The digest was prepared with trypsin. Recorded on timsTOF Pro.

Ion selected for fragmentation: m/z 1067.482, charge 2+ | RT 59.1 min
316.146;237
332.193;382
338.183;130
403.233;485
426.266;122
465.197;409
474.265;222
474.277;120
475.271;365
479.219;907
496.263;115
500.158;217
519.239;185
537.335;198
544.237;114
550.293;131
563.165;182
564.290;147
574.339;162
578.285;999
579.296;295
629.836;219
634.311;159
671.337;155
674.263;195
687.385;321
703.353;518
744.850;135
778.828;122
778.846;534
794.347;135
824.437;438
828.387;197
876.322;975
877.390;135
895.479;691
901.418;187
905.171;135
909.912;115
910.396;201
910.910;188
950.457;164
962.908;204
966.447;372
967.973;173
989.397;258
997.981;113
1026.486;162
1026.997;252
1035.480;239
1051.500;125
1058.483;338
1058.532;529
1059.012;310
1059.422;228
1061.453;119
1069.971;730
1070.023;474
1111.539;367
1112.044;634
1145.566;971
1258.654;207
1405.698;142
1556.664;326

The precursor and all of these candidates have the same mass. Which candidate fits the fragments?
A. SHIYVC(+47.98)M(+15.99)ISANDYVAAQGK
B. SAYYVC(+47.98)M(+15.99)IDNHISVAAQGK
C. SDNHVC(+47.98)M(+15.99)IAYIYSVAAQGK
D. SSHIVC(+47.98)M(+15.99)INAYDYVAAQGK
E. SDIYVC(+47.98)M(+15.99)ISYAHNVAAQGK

SDIYVC(+47.98)M(+15.99)ISYAHNVAAQGK, labeled E. Ion types: b and y; matched: 4 for A, 3 for B, 5 for C, 3 for D and 22 for E.

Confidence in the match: good
Fragment annotation: 578.285 is b5+ | 876.322 is b7+ | 1145.566 is y11+ | 479.219 is b4+ | 895.479 is y9+ | 778.846 is y14++ | 1058.532 is y10+ | 703.353 is y13++ | 403.233 is y4+ | 824.437 is y8+ | 332.193 is y3+ | 966.447 is y17++ | 1058.483 is p-H2O++ | 1556.664 is y14+ | 687.385 is y7+ | 989.397 is b8+ | 1035.480 is p-CH4SO++ | 316.146 is b3+ | 474.265 is y5+ | 629.836 is y12++ | 1258.654 is y12+ | 828.387 is y15++ | 564.290 is y11-H2O++ | 1405.698 is y13+ | 909.912 is y16++